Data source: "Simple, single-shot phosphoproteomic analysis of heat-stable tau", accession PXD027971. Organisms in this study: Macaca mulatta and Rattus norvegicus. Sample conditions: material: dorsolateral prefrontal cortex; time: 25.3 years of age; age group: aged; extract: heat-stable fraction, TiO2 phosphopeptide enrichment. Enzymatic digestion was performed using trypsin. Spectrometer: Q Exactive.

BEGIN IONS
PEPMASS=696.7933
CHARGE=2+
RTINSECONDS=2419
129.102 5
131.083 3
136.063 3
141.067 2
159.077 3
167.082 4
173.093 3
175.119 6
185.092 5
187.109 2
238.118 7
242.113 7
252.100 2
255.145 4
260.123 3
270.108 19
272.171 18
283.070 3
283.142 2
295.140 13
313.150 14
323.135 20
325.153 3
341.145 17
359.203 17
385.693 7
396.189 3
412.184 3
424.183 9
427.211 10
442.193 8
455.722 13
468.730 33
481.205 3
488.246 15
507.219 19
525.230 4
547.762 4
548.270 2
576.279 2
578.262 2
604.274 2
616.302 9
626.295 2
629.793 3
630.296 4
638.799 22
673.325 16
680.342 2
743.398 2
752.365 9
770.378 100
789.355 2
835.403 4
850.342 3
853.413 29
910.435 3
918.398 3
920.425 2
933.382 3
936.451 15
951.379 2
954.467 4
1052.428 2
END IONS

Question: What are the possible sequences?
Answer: (pyro)-QASATT(ph)PGQESPR, probability 0.99

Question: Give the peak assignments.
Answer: 131.083 int AS-CO; 141.067 int AS-H2O; 159.077 int AS; 167.082 int SP-H2O; 173.093 int AT; 175.119 y1; 185.092 int SP; 242.113 a3; 252.100 b3-H2O; 255.145 y2-NH3; 260.123 int SAT; 270.108 b3; 272.171 y2; 283.070 int TT(ph); 283.142 int PGQ; 313.150 a4; 323.135 b4-H2O; 341.145 b4; 359.203 y3; 385.693 y7²⁺; 412.184 int PGQE; 424.183 b5-H2O; 427.211 y8-H3PO4²⁺; 442.193 b5; 488.246 y4; 525.230 b6-H3PO4; 616.302 y5; 673.325 y6; 752.365 y7-H2O; 770.378 y7; 853.413 y8-H3PO4; 933.382 y8-H2O; 954.467 y9-H3PO4

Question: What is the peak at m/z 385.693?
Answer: m/z 385.693 corresponds to y7²⁺, i.e. the last 7 residues (PGQESPR), charge 2+.

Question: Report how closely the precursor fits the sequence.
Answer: Theoretical m/z = 696.7932, thus error = +0.1 ppm.